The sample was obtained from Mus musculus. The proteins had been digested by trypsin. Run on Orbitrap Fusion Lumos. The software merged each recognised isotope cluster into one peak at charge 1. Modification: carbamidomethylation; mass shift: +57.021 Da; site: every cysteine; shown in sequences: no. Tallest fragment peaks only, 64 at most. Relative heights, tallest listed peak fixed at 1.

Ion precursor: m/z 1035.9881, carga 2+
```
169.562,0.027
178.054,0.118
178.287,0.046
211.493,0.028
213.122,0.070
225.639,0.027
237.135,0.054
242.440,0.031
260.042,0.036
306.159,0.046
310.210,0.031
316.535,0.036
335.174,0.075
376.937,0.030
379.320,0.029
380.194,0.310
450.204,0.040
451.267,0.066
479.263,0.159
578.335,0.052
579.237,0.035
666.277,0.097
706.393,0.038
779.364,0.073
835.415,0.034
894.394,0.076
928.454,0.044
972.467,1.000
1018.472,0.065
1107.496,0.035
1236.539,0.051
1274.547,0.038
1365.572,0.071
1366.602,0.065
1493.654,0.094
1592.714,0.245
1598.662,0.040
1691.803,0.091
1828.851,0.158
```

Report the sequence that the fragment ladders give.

Precursor m/z 1035.9881, charge 2+, neutral mass 2069.962 Da.

Here is the y series, read from the C-terminus and starting from water plus a proton (19.018):
y(n) 335.174: +316.156 = a stretch of undetermined residues
y(n) 450.204: +115.030 = D
y(n) 579.237: +129.033 = E
y(n) 666.277: +87.040 = S
y(n) 779.364: +113.087 = L/I
y(n) 894.394: +115.030 = D
y(n) 1107.496: +213.102 = maybe N + V; order not shown
y(n) 1236.539: +129.043 = E
y(n) 1365.572: +129.033 = E
y(n) 1592.714: +227.142 = maybe A + R, or L/I + N, or Q + V; order not shown
y(n) 1828.851: +236.137 = maybe H + V; order not shown
Gap between the last y ion and the whole peptide (MH+): 242.12 = maybe E + L/I, or K + N, or N + Q; order not shown

b series read N-terminus first; origin at a proton (1.007):
b(n) 380.194: +379.187 = a stretch of undetermined residues
b(n) 479.263: +99.069 = V
b(n) 578.335: +99.072 = V
b(n) 706.393: +128.058 = Q

Given the precursor mass, the b ion at 380.194 and the y ion at 1828.851 break bonds that are 137.07 apart: H

The steps fix {242.12}HVVQEE{213.102}DLSED{316.156}, where a mass stands for residues that they leave open. Leu and Ile weigh the same, so both are written L.

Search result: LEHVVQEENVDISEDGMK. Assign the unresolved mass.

- LE: calculated 242.127, observed 242.12
- NV: calculated 213.111, observed 213.102
- GMK: calculated 316.157, observed 316.156
Peptide mass: 2069.958 Da (calculated).

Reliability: confident
Interpreted peaks:
237.135 HV internal
335.174 y3
380.194 b3
450.204 y4
451.267 a4
479.263 b4
578.335 b5
579.237 y5
666.277 y6
706.393 b6
779.364 y7
835.415 b7
894.394 y8
1107.496 y10
1236.539 y11
1365.572 y12
1493.654 y13
1592.714 y14
1691.803 y15
1828.851 y16